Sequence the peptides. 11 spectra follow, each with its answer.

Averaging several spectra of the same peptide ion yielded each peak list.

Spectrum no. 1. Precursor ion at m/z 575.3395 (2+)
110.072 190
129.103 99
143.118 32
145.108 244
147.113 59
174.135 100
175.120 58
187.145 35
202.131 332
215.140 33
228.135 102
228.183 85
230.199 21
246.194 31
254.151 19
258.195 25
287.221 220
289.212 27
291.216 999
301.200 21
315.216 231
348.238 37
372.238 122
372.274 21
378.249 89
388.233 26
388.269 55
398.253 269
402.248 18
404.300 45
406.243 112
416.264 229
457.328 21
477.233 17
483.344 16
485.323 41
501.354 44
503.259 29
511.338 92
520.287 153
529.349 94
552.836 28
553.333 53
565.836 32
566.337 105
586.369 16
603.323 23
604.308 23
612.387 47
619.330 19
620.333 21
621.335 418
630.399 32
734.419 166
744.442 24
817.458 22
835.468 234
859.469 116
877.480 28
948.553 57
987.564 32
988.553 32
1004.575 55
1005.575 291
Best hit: (itraq4)-GITITNDK(itraq4)
Estimated probability: 99%
Modifications: an iTRAQ 4-plex tag on the N-terminus and an iTRAQ 4-plex tag on K8 | Order not fixed by the main ion series: none
Peak labels: 145.108 tag ion | 174.135 a1 | 187.145 int. IT-CO | 202.131 b1 | 215.140 int. IT | 287.221 a2 | 291.216 y1 | 315.216 b2 | 388.233 y2-H2O | 388.269 a3 | 398.253 b3-H2O | 406.243 y2 | 416.264 b3 | 501.354 a4 | 503.259 y3-NH3 | 511.338 b4-H2O | 520.287 y3 | 529.349 b4 | 566.337 prec-H2O++ | 603.323 y4-H2O | 604.308 y4-NH3 | 612.387 b5-H2O | 621.335 y4 | 630.399 b5 | 734.419 y5 | 744.442 b6 | 817.458 y6-H2O | 835.468 y6 | 859.469 b7 | 948.553 y7

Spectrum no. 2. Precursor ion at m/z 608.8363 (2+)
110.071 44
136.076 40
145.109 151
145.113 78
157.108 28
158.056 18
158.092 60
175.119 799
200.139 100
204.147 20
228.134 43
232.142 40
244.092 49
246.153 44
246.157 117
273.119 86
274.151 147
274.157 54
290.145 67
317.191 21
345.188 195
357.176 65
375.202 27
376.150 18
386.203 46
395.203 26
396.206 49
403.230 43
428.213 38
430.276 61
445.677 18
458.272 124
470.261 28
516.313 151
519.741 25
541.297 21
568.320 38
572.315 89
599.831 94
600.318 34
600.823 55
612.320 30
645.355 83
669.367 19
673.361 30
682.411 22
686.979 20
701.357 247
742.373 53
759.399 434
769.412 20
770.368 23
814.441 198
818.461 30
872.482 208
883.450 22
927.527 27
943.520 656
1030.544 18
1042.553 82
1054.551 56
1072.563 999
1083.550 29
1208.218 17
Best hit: (itraq4)-EAINELIDR
Estimated probability: 99%
Modifications: an iTRAQ 4-plex tag on the N-terminus | Order not fixed by the main ion series: none
Peak labels: 145.109 tag ion | 157.108 y1-H2O | 158.092 y1-NH3 | 175.119 y1 | 200.139 int. IN-CO | 228.134 int. IN | 244.092 int. NE | 246.157 a1 | 273.119 y2-NH3 | 274.151 b1 | 290.145 y2 | 317.191 a2 | 345.188 b2 | 357.176 int. INE | 386.203 y3-NH3 | 403.230 y3 | 428.213 int. AINE | 430.276 a3 | 458.272 b3 | 470.261 int. INEL | 516.313 y4 | 572.315 b4 | 599.831 prec-H2O++ | 600.318 prec-NH3++ | 645.355 y5 | 673.361 a5 | 701.357 b5 | 742.373 y6-NH3 | 759.399 y6 | 814.441 b6 | 872.482 y7 | 927.527 b7 | 943.520 y8 | 1042.553 b8

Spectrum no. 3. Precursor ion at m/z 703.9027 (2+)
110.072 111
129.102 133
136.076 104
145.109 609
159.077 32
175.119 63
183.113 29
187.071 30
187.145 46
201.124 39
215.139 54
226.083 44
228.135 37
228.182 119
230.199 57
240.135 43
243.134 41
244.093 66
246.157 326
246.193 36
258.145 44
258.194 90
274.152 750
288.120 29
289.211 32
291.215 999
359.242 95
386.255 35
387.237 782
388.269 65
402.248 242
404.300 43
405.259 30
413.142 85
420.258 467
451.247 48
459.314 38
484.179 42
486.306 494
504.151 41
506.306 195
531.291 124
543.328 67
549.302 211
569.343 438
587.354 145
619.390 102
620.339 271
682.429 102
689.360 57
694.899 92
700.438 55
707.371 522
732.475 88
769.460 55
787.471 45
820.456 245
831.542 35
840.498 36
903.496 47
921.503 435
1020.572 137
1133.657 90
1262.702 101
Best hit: (itraq4)-ELVTLSAEEK(itraq4)
Estimated probability: 99%
Modifications: an iTRAQ 4-plex tag on the N-terminus and an iTRAQ 4-plex tag on K10 | Order not fixed by the main ion series: none
Peak labels: 145.109 tag ion | 159.077 int. SA | 183.113 int. VT-H2O | 187.145 int. TL-CO | 201.124 int. VT | 215.139 int. TL | 246.157 a1 | 274.152 b1 | 288.120 int. SAE | 291.215 y1 | 359.242 a2 | 387.237 b2 | 402.248 y2-H2O | 420.258 y2 | 486.306 b3 | 531.291 y3-H2O | 549.302 y3 | 569.343 b4-H2O | 587.354 b4 | 620.339 y4 | 682.429 b5-H2O | 689.360 y5-H2O | 694.899 prec-H2O++ | 700.438 b5 | 707.371 y5 | 769.460 b6-H2O | 787.471 b6 | 820.456 y6 | 840.498 b7-H2O | 903.496 y7-H2O | 921.503 y7 | 1020.572 y8 | 1133.657 y9

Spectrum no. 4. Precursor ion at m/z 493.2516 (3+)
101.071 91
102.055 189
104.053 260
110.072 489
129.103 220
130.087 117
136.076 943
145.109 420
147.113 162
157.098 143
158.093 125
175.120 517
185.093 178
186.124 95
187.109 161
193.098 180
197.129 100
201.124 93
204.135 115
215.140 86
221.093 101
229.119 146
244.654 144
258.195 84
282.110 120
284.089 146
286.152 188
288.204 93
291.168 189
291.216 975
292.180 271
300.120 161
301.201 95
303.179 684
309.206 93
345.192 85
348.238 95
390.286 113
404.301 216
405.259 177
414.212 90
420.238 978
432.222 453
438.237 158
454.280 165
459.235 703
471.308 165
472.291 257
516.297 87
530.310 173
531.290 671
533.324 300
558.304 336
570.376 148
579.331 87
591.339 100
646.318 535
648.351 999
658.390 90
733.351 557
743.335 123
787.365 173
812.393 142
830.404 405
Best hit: (itraq4)-FQIDPSDVEQR
Estimated probability: 99%
Modifications: an iTRAQ 4-plex tag on the N-terminus | Order not fixed by the main ion series: none
Peak labels: 101.071 immonium Q | 102.055 immonium E | 145.109 tag ion | 157.098 int. PS-CO | 158.093 y1-NH3 | 175.120 y1 | 185.093 int. PS | 201.124 int. ID-CO | 229.119 int. ID | 282.110 int. DPS-H2O | 286.152 y2-NH3 | 292.180 b1 | 300.120 int. DPS | 303.179 y2 | 414.212 y3-H2O | 420.238 b2 | 432.222 y3 | 516.297 b3-NH3 | 531.290 y4 | 533.324 b3 | 646.318 y5 | 648.351 b4 | 733.351 y6 | 812.393 y7-H2O | 830.404 y7

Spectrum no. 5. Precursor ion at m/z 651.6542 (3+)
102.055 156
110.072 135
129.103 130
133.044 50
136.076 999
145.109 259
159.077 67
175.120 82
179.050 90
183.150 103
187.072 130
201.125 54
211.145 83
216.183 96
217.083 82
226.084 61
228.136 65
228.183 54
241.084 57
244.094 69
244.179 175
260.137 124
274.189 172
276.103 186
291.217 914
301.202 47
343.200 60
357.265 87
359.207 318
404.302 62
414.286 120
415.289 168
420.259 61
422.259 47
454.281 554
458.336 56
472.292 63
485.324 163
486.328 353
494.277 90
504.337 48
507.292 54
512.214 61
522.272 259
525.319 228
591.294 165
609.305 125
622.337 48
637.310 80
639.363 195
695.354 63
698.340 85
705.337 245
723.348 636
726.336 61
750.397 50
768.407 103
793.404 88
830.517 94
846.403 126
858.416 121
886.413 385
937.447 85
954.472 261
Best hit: (itraq4)-DVYSNYLGEENAYK(itraq4)
Estimated probability: 99%
Modifications: an iTRAQ 4-plex tag on the N-terminus and an iTRAQ 4-plex tag on K14 | Order not fixed by the main ion series: G8-E9
Peak labels: 102.055 immonium E | 136.076 immonium Y | 145.109 tag ion | 159.077 int. GE-CO | 187.072 int. GE | 226.084 int. EN-H2O | 244.094 int. EN | 260.137 b1 | 274.189 y1-NH3 | 291.217 y1 | 359.207 b2 | 454.281 y2 | 494.277 a3 | 522.272 b3 | 525.319 y3 | 591.294 b4-H2O | 609.305 b4 | 622.337 y4-NH3 | 639.363 y4 | 695.354 a5 | 705.337 b5-H2O | 723.348 b5 | 750.397 y5-H2O | 768.407 y5 | 858.416 a6 | 886.413 b6 | 937.447 y7-NH3 | 954.472 y7

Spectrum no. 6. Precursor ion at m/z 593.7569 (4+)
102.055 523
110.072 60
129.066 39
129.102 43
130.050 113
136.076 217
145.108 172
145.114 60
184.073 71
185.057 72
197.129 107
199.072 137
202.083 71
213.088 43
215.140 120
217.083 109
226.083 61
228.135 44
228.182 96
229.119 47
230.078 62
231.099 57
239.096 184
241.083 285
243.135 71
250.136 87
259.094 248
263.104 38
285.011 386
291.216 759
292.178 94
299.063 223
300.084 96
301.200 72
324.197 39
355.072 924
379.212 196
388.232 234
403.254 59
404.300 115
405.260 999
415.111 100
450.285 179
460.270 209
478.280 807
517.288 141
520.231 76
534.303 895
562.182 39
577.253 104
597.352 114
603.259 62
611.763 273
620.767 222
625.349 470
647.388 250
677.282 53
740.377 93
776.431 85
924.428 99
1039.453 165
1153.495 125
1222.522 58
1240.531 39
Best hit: (itraq4)-FSVFDS(ph)DDNSEEEIENK(itraq4)
Estimated probability: 99%
Modifications: an iTRAQ 4-plex tag on the N-terminus, phosphorylation on S6 and an iTRAQ 4-plex tag on K17 | Order not fixed by the main ion series: S6-E12
Peak labels: 102.055 immonium E | 145.108 tag ion | 184.073 int. NS-H2O | 199.072 int. SE-H2O | 202.083 int. NS | 215.140 int. EI-CO | 217.083 int. SE | 230.078 int. DN | 231.099 int. EE-CO | 241.083 int. EE-H2O | 243.135 int. EI | 259.094 int. EE | 263.104 int. FD | 291.216 y1 | 292.178 b1 | 324.197 y4++ | 379.212 b2 | 388.232 y2-NH3 | 405.260 y2 | 450.285 a3 | 460.270 b3-H2O | 478.280 b3 | 534.303 y3 | 597.352 a4 | 625.349 b4 | 647.388 y4 | 740.377 b5 | 776.431 y5 | 924.428 b7-H3PO4 | 1039.453 b8-H3PO4 | 1153.495 b9-H3PO4 | 1240.531 b10-H3PO4

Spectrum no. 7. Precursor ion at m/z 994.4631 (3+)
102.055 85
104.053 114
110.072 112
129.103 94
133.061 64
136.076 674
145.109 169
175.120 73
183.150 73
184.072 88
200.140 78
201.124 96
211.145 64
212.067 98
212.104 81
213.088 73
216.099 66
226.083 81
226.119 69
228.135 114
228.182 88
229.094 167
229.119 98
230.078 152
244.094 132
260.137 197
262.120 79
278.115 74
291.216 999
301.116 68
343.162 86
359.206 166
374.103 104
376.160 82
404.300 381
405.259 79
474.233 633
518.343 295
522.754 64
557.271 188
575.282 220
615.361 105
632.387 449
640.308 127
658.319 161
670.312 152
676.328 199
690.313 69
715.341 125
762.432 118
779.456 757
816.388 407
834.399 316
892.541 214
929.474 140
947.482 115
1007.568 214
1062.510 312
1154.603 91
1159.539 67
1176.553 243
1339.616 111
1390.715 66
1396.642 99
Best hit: (itraq4)-DVDTTGTLDNYGMGNEM(ox)DIFNNLK(itraq4)
Estimated probability: 90%
Close rivals: (itraq4)-DVDTTGTLDNYGM(ox)GNEMDIFNNLK(itraq4) 10%
Localization is not certain.
Modifications: an iTRAQ 4-plex tag on the N-terminus, oxidation on M17 and an iTRAQ 4-plex tag on K24 | Protein match: Serine-repeat antigen protein 5 (SERA5, Q9TY95) | Position in protein: 450-473 | Order not fixed by the main ion series: G6-T7, M13-E16
Peak labels for the first candidate: 102.055 immonium E | 104.053 immonium M | 136.076 immonium Y | 145.109 tag ion | 200.140 int. NL-CO | 201.124 int. LD-CO | 216.099 int. NE-CO | 226.083 int. NE-H2O | 228.135 int. NL | 229.094 int. NN | 229.119 int. LD | 230.078 int. DN | 244.094 int. NE | 260.137 b1 | 262.120 int. FN | 278.115 int. NY | 291.216 y1 | 301.116 int. GNE | 343.162 int. LDN | 359.206 b2 | 376.160 int. M(ox)DI | 404.300 y2 | 474.233 b3 | 518.343 y3 | 557.271 b4-H2O | 575.282 b4 | 615.361 y4-NH3 | 632.387 y4 | 658.319 b5-H2O | 676.328 b5 | 715.341 b6-H2O | 762.432 y5-NH3 | 779.456 y5 | 816.388 b7-H2O | 834.399 b7 | 892.541 y6 | 929.474 b8-H2O | 947.482 b8 | 1007.568 y7 | 1062.510 b9 | 1154.603 y8 | 1176.553 b10 | 1339.616 b11 | 1390.715 y11-CH4SO | 1396.642 b12

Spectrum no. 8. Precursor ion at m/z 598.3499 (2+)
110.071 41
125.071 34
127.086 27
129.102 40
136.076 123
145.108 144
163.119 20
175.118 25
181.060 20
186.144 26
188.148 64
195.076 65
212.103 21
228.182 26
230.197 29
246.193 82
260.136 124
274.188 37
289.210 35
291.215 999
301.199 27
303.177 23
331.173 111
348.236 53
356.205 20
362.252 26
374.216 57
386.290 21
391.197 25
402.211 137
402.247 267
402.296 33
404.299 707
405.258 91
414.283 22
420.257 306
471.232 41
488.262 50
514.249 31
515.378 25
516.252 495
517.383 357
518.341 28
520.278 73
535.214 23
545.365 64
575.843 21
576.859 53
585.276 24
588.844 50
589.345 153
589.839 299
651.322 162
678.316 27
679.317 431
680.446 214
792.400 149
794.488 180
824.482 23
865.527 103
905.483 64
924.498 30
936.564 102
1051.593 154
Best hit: (itraq4)-DAANYILK(itraq4)
Estimated probability: 99%
Modifications: an iTRAQ 4-plex tag on the N-terminus and an iTRAQ 4-plex tag on K8 | Order not fixed by the main ion series: none
Peak labels: 136.076 immonium Y | 145.108 tag ion | 260.136 b1 | 274.188 y1-NH3 | 291.215 y1 | 303.177 a2 | 331.173 b2 | 374.216 a3 | 386.290 y2-H2O | 391.197 int. NYI | 402.211 b3 | 404.299 y2 | 488.262 a4 | 516.252 b4 | 517.383 y3 | 589.345 prec-H2O++ | 589.839 prec-NH3++ | 651.322 a5 | 679.317 b5 | 680.446 y4 | 792.400 b6 | 794.488 y5 | 865.527 y6 | 905.483 b7 | 936.564 y7

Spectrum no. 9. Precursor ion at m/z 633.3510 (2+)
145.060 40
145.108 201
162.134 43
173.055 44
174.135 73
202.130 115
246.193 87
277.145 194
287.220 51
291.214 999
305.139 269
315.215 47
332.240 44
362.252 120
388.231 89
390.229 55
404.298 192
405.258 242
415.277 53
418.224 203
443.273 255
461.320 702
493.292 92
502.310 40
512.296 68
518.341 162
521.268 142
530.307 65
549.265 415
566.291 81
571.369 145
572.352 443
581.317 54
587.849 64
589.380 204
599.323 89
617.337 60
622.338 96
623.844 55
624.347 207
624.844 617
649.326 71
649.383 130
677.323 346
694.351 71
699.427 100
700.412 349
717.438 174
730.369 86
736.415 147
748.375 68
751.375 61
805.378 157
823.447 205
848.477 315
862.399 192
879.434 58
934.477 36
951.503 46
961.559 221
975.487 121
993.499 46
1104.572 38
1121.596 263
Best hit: (itraq4)-C(cam)LMQQGIK(itraq4)
Estimated probability: 99%
Modifications: an iTRAQ 4-plex tag on the N-terminus, carbamidomethylation on C1 and an iTRAQ 4-plex tag on K8 | Order not fixed by the main ion series: none
Peak labels: 145.108 tag ion | 277.145 a1 | 291.214 y1 | 305.139 b1 | 390.229 a2 | 404.298 y2 | 418.224 b2 | 461.320 y3 | 521.268 a3 | 549.265 b3 | 571.369 y4-H2O | 572.352 y4-NH3 | 589.380 y4 | 624.347 prec-H2O++ | 624.844 prec-NH3++ | 649.326 a4 | 677.323 b4 | 700.412 y5-NH3 | 717.438 y5 | 805.378 b5 | 848.477 y6 | 862.399 b6 | 961.559 y7 | 975.487 b7

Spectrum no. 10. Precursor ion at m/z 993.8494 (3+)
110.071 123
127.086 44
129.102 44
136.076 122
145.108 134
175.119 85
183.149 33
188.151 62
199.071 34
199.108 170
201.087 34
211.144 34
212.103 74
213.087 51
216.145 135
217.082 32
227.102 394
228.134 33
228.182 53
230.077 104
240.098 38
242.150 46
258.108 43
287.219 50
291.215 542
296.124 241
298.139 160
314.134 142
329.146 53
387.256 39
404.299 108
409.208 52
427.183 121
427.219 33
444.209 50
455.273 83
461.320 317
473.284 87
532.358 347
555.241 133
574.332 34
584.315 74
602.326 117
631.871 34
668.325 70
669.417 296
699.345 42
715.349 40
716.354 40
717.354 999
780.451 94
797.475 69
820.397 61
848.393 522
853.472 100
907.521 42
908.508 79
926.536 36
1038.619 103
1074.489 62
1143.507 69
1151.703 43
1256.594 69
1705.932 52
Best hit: (itraq4)-AVASEDMPESLPEAEQLLQQHAGIK(itraq4)
Estimated probability: 99%
Modifications: an iTRAQ 4-plex tag on the N-terminus and an iTRAQ 4-plex tag on K25 | Order not fixed by the main ion series: V2-S4, P8-E9, S10-L11, P12-Q16, L18-Q19
Peak labels: 110.071 immonium H | 145.108 tag ion | 183.149 int. LP-CO | 188.151 a1 | 199.071 int. SE-H2O | 199.108 int. PE-CO | 201.087 int. EA | 211.144 int. LP | 216.145 b1 | 217.082 int. SE | 227.102 int. PE | 240.098 int. EQ-H2O | 242.150 int. QL | 258.108 int. EQ | 287.219 a2 | 291.215 y1 | 296.124 int. PES-H2O | 298.139 int. PEA | 314.134 int. PES | 329.146 int. AEQ | 404.299 y2 | 427.183 int. PEAE | 427.219 int. PESL | 455.273 b4-H2O | 461.320 y3 | 473.284 b4 | 532.358 y4 | 555.241 int. PEAEQ | 574.332 a5 | 584.315 b5-H2O | 602.326 b5 | 631.871 y10-NH3++ | 668.325 int. PEAEQL | 669.417 y5 | 699.345 b6-H2O | 717.354 b6 | 780.451 y6-NH3 | 797.475 y6 | 820.397 a7 | 848.393 b7 | 853.472 y14++ | 908.508 y7-NH3 | 1038.619 y8 | 1074.489 b9 | 1143.507 b10-H2O | 1151.703 y9 | 1256.594 b11-H2O | 1705.932 y14

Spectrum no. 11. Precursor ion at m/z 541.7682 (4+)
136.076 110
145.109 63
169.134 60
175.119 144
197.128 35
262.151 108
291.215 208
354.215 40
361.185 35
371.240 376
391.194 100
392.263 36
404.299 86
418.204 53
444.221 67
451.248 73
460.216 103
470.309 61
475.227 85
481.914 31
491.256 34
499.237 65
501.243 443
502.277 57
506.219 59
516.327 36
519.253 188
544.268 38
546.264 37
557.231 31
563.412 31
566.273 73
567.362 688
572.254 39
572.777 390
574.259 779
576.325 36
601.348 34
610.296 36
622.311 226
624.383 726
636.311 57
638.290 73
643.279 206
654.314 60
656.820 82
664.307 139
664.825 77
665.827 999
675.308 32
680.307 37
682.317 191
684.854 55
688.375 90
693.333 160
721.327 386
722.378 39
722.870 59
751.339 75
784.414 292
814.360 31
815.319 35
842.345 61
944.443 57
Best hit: (itraq4)-EGENFLSVGK(itraq4)GDHDESR
Estimated probability: 99%
Modifications: an iTRAQ 4-plex tag on the N-terminus and an iTRAQ 4-plex tag on K10 | Order not fixed by the main ion series: E1-E3, K10-D12
Peak labels: 145.109 tag ion | 175.119 y1 | 262.151 y2 | 391.194 y3 | 444.221 y11+++ | 460.216 b3 | 481.914 y12+++ | 502.277 int. GK(itraq4)GD | 506.219 y4 | 516.327 int. SVGK(itraq4) | 544.268 y8++ | 546.264 a4 | 557.231 b4-NH3 | 572.777 y9++ | 574.259 b4 | 622.311 y10++ | 643.279 y5 | 656.820 y11-H2O++ | 665.827 y11++ | 693.333 a5 | 721.327 b5

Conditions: Species of origin: Plasmodium falciparum. MS/MS fragmentation: HCD.